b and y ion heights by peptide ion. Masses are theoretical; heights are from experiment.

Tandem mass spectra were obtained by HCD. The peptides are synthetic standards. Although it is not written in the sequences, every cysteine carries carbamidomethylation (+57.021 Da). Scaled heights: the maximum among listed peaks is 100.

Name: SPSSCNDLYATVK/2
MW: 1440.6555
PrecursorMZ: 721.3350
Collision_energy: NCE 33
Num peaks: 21
147.11 57 y1+
185.09 100 b2+
246.18 38 y2+
272.12 29 b3+
347.23 42 y3+
359.16 7 b4+
418.27 52 y4+
542.26 7 y9++
581.33 41 y5+
629.29 3 y11++
677.82 49 y12++
694.41 31 y6+
748.26 13 b7+
809.44 23 y7+
861.34 18 b8+
923.48 36 y8+
1024.40 5 b9+
1083.51 47 y9+
1095.44 4 b10+
1170.55 56 y10+
1257.58 69 y11+

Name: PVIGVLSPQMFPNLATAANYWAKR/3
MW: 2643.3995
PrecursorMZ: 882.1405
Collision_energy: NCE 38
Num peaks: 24
175.12 48 y1+
197.13 92 b2+
303.21 5 y2+
310.21 17 b3+
367.23 51 b4+
374.25 9 y3+
466.30 36 b5+
560.33 12 y4+
579.39 19 b6+
666.42 34 b7+
723.39 16 y5+
738.39 10 y13++
837.44 22 y6+
891.53 26 b9+
908.47 30 y7+
979.51 44 y8+
1022.57 13 b10+
1080.56 62 y9+
1151.60 59 y10+
1169.64 12 b11+
1264.68 18 y11+
1378.72 10 y12+
1475.78 100 y13+
1622.84 14 y14+

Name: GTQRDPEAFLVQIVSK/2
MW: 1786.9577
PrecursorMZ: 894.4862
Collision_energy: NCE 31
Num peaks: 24
147.11 14 y1+
234.14 41 y2+
333.21 32 y3+
443.24 5 b4+
446.30 17 y4+
501.74 21 b9++
558.26 100 b5+
558.28 100 b10++
574.36 20 y5+
607.81 52 b11++
671.84 53 b12++
673.42 4 y6+
728.38 23 b13++
777.92 3 b14++
784.36 10 b7+
786.51 4 y7+
855.40 11 b8+
1002.46 26 b9+
1115.55 38 b10+
1214.62 46 b11+
1230.71 18 y11+
1342.68 30 b12+
1455.76 20 b13+
1554.83 23 b14+

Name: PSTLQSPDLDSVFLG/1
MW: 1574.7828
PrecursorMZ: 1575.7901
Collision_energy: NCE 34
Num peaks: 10
185.09 34 b2+
286.14 91 b3+
399.22 75 b4+
527.28 97 b5+
614.31 100 b6+
826.39 62 b8+
939.48 22 b9+
962.48 12 y9+
1054.51 35 b10+
1141.54 25 b11+

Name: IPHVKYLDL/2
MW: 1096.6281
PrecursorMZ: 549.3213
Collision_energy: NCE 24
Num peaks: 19
132.10 1 y1+
211.14 5 b2+
247.13 6 y2+
348.20 3 b3+
360.21 1 y3+
426.26 2 b7++
444.25 100 y7++
447.27 2 b4+
483.77 11 b8++
492.78 59 y8++
523.28 1 y4+
575.37 1 b5+
651.37 3 y5+
738.43 1 b6+
750.44 5 y6+
851.51 4 b7+
887.50 11 y7+
966.54 1 b8+
984.55 4 y8+

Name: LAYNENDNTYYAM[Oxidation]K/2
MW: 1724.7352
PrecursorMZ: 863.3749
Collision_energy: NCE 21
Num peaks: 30
147.11 14 y1+
185.13 16 b2+
294.15 25 y2+
348.19 17 b3+
365.19 60 y3+
462.23 13 b4+
528.25 55 y4+
568.24 1 y9++
591.28 17 b5+
632.76 2 y10++
689.78 15 y11++
691.31 20 y5+
705.32 6 b6+
771.31 100 y12++
792.36 12 y6+
806.83 12 y13++
820.35 8 b7+
906.40 14 y7+
934.39 2 b8+
1021.43 14 y8+
1035.44 4 b9+
1135.47 28 y9+
1198.50 6 b10+
1264.52 15 y10+
1361.56 8 b11+
1378.56 19 y11+
1432.60 3 b12+
1541.62 4 y12+
1579.64 2 b13+
1612.66 1 y13+

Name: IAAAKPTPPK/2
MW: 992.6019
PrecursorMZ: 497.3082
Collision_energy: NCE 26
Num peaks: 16
147.11 3 y1+
185.13 52 b2+
244.17 18 y2+
256.17 22 b3+
327.20 15 b4+
341.22 35 y3+
375.73 4 b8++
405.25 73 y8++
424.26 4 b9++
440.77 100 y9++
539.32 30 y5+
653.40 16 b7+
667.41 19 y6+
738.45 23 y7+
809.49 87 y8+
880.53 37 y9+

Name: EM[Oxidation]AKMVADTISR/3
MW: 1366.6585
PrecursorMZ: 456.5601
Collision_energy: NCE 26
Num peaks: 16
175.12 13 y1+
238.65 3 y4++
262.15 52 y2+
277.09 3 b2+
375.24 50 y3+
476.22 3 b4+
476.28 66 y4+
510.78 8 y9++
546.30 16 y10++
591.31 100 y5+
607.26 7 b5+
619.82 5 y11++
662.35 61 y6+
706.33 3 b6+
761.42 10 y7+
892.46 10 y8+

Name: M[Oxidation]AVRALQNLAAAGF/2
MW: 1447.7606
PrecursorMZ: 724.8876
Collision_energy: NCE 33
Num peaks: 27
166.09 13 y1+
219.08 2 b2+
223.11 19 y2+
294.14 6 y3+
318.15 2 b3+
365.18 3 y4+
393.72 12 b7++
436.22 1 y5+
450.74 100 b8++
474.25 1 b4+
507.28 46 b9++
542.80 16 b10++
545.29 2 b5+
549.30 1 y6+
578.32 2 b11++
613.84 1 b12++
642.35 1 b13++
658.37 5 b6+
786.43 9 b7+
900.47 17 b8+
1013.56 4 b9+
1084.59 6 b10+
1131.63 1 y11+
1155.63 5 b11+
1226.67 1 b12+
1230.70 1 y12+
1283.69 1 b13+

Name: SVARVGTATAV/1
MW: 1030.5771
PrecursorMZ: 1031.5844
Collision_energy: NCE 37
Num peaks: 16
118.09 3 y1+
187.11 100 b2+
189.12 6 y2+
258.14 40 b3+
290.17 5 y3+
414.25 88 b4+
513.31 7 b5+
519.28 4 y6+
570.34 6 b6+
618.35 7 y7+
671.38 7 b7+
742.42 5 b8+
774.45 6 y8+
843.47 8 b9+
845.48 5 y9+
914.51 18 b10+

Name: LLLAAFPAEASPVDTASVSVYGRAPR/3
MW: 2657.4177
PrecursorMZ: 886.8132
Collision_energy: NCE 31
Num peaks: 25
175.12 2 y1+
227.18 41 b2+
272.17 3 y2+
340.26 18 b3+
343.21 3 y3+
360.20 1 y6++
411.30 12 b4+
482.33 12 b5+
581.82 1 y11++
629.40 6 b6+
632.34 18 y12++
689.86 1 y13++
719.39 1 y6+
787.92 9 y15++
831.43 8 y16++
866.95 13 y17++
905.50 1 y8+
931.47 4 y18++
966.99 6 y19++
1015.52 100 y20++
1089.05 19 y21++
1091.60 1 y10+
1124.57 11 y22++
1263.68 7 y12+
1574.83 1 y15+